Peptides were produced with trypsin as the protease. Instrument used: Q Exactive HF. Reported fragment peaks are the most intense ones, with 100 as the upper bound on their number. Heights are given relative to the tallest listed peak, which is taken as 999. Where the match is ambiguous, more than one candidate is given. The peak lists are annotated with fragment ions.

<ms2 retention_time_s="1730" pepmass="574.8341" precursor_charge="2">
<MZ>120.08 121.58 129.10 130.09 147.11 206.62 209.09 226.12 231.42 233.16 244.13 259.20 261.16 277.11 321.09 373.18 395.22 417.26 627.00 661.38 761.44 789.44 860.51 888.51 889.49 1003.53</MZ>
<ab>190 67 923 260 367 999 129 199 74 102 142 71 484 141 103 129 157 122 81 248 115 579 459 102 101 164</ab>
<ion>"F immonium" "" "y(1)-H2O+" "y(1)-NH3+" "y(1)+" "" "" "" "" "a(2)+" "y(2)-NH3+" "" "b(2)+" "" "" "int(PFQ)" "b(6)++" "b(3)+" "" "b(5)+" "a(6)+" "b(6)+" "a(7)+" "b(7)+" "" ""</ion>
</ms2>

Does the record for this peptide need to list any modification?
Nope.

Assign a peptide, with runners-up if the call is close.
IFRPFQVNK
Probability: 99%

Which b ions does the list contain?
b2, b3, b5, b6 and b7.

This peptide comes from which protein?
Ornithine carbamoyltransferase, anabolic (argF, Q51742), residues 247 to 255.